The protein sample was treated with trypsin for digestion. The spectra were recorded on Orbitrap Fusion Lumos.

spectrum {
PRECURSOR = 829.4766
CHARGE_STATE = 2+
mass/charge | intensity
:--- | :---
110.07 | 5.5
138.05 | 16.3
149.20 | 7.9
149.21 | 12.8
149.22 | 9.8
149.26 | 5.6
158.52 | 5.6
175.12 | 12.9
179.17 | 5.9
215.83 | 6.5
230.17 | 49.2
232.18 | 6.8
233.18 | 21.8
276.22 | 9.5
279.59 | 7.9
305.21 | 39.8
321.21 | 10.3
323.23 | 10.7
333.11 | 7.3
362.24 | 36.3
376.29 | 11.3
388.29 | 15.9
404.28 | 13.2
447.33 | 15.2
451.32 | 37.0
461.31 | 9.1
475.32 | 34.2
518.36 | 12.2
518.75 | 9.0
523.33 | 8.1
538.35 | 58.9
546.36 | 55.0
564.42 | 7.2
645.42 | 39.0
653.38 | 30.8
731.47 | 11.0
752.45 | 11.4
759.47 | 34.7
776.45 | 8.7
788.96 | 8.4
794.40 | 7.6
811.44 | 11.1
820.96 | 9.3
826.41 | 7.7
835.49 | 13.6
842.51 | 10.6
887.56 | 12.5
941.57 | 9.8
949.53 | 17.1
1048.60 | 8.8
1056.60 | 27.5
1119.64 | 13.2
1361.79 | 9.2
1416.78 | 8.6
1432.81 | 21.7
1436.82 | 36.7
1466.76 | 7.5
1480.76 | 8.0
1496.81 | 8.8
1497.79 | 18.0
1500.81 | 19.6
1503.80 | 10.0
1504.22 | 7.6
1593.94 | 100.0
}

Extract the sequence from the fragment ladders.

Given a precursor m/z of 829.4766 and a charge of 2+, the neutral mass equals 1656.939 Da.

y ions: C-terminus first, starting mass water plus a proton (19.018):
y1 451.32: +432.30 = K(+304.21)
y2 538.35: +87.03 = S
y3 653.38: +115.03 = D
y4 752.45: +99.07 = V
From the last y ion to the intact peptide (MH+): 905.50 = unidentified residues

b ladder as read from the N-terminus, with a proton (1.007) as the base:
b1 362.24: +361.23 = G with the terminal +304.21
b2 475.32: +113.08 = L/I
b3 546.36: +71.04 = A
b4 645.42: +99.06 = V
b5 759.47: +114.05 = N

Given the precursor mass, the b ion at 759.47 and the y ion at 752.45 break bonds that are 147.03 apart: M(+15.99)

Assigned peptide [TMTpro]-GLAVNM[Oxidation]VDSK[TMTpro], theoretical mass 1656.937 Da. The masses do not tell L from I, so that choice is not read from the ladders.

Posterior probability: 99%
Assigned peaks:
* 451.32 = y_1
* 538.35 = y_2
* 653.38 = y_3
* 752.45 = y_4
* 362.24 = b_1
* 475.32 = b_2
* 546.36 = b_3
* 645.42 = b_4
* 759.47 = b_5
* 835.49 = y_5-64
* 949.53 = y_6-64
* 1048.60 = y_7-64
* 1119.64 = y_8-64
* 842.51 = b_6-64
* 941.57 = b_7-64
* 1056.60 = b_8-64
* 447.33 = a_2
* 518.36 = a_3
* 731.47 = a_5
* 820.96 = p-17^2+
* 305.21 = cleaved tag